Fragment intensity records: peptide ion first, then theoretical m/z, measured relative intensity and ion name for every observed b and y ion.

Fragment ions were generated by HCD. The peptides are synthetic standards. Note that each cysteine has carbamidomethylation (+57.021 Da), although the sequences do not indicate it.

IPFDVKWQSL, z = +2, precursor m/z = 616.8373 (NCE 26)
peak(132.1019, 0.02)(y(1)+) peak(211.1441, 0.07)(b(2)+) peak(219.1339, 0.06)(y(2)+)
peak(347.1925, 0.01)(y(3)+) peak(358.2125, 0.02)(b(3)+) peak(473.2395, 0.02)(b(4)+)
peak(507.7740, 0.01)(b(8)++) peak(511.7689, 0.01)(y(8)++) peak(533.2719, 0.02)(y(4)+)
peak(551.2900, 0.07)(b(9)++) peak(560.2953, 1.00)(y(9)++) peak(572.3079, 0.02)(b(5)+)
peak(661.3668, 0.04)(y(5)+) peak(700.4028, 0.01)(b(6)+) peak(760.4352, 0.05)(y(6)+)
peak(875.4622, 0.09)(y(7)+) peak(886.4822, 0.01)(b(7)+) peak(1014.5407, 0.03)(b(8)+)
peak(1022.5306, 0.13)(y(8)+) peak(1101.5728, 0.01)(b(9)+) peak(1119.5834, 0.06)(y(9)+)

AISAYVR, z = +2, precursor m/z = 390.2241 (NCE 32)
peak(175.1190, 0.18)(y(1)+) peak(185.1284, 0.12)(b(2)+) peak(254.6475, 0.01)(y(4)++)
peak(272.1605, 0.01)(b(3)+) peak(274.1874, 0.04)(y(2)+) peak(343.1976, 0.01)(b(4)+)
peak(437.2507, 0.10)(y(3)+) peak(508.2878, 0.09)(y(4)+) peak(595.3198, 1.00)(y(5)+)
peak(708.4039, 0.01)(y(6)+)

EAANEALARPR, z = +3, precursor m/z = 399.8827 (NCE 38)
peak(175.1190, 0.38)(y(1)+) peak(201.0870, 0.17)(b(2)+) peak(214.6400, 0.03)(y(3)++)
peak(250.1586, 0.24)(y(4)++) peak(272.1717, 0.67)(y(2)+) peak(306.7007, 0.44)(y(5)++)
peak(342.2192, 1.00)(y(6)++) peak(386.1670, 0.05)(b(4)+) peak(406.7405, 0.73)(y(7)++)
peak(428.2728, 0.05)(y(3)+) peak(463.7620, 0.85)(y(8)++) peak(499.2805, 0.63)(y(9)++)
peak(534.7991, 0.09)(y(10)++) peak(612.3940, 0.24)(y(5)+) peak(683.4311, 0.20)(y(6)+)
peak(812.4737, 0.06)(y(7)+)